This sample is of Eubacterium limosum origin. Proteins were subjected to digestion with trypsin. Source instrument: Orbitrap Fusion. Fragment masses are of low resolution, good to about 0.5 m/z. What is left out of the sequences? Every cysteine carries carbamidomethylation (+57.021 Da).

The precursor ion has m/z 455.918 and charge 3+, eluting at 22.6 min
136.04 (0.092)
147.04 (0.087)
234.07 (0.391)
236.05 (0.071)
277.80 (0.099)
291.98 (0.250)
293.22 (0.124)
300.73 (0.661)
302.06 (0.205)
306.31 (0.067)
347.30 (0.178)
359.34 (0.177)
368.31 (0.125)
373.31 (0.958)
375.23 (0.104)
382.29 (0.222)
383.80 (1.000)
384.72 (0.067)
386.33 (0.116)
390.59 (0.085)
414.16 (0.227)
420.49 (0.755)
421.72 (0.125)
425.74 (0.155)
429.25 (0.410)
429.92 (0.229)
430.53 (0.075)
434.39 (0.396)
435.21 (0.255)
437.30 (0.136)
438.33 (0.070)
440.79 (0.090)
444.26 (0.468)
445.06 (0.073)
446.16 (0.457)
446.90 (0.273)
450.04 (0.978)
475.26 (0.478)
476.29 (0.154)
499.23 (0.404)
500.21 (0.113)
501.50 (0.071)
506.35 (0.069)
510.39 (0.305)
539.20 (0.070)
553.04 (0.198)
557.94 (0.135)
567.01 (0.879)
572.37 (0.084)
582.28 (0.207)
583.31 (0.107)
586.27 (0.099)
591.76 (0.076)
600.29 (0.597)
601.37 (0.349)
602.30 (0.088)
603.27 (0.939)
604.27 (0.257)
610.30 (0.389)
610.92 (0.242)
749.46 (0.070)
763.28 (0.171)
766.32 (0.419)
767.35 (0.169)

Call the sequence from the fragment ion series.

At charge 3+, a precursor m/z of 455.918 gives a neutral mass of 1364.732 Da.

y ions, from the C-terminus, starting at water plus a proton (19.018):
y1 147.04: +128.02 = K/Q
y2 234.07: +87.03 = S
y3 347.30: +113.23 = L/I
y4 475.26: +127.96 = K/Q
y5 603.27: +128.01 = K/Q
y6 766.32: +163.05 = Y
Final y -> MH+: 599.42 = a gap (residues unknown)

Starting from a proton (1.007), the b series reads from the N-terminus:
b? 499.23: +498.22 = a gap (residues unknown)
b? 600.29: +101.06 = T
b? 763.28: +162.99 = Y

So far the sequence reads <gap 498.22>TY(K/Q)(K/Q)LS(K/Q), with masses in place of the unread parts. Mass does not tell L from I, so L stands for either.

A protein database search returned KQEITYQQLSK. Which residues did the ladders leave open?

498.22 Da is KQEI, whose residues add up to 498.280.
The whole peptide comes to 1364.730 Da, against 1364.732 measured.

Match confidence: 99%
Peak annotations: 136.04 = immonium Y | 147.04 = y1 | 234.07 = y2 | 300.73 = b5++ | 302.06 = y5++ | 347.30 = y3 | 373.31 = b6-H2O++ | 382.29 = b6++ | 383.80 = y6++ | 434.39 = y7++ | 437.30 = b7-H2O++ | 446.16 = b7++ | 450.04 = p-H2O+++ | 475.26 = y4 | 476.29 = y4 iso1 | 499.23 = b4 | 500.21 = b4 iso1 | 510.39 = b8++ | 567.01 = b9++ | 582.28 = b5-H2O | 583.31 = b5-H2O iso1 | 586.27 = y5-NH3 | 600.29 = b5 | 603.27 = y5 | 604.27 = y5 iso1 | 610.30 = b10++ | 763.28 = b6 | 766.32 = y6 | 767.35 = y6 iso1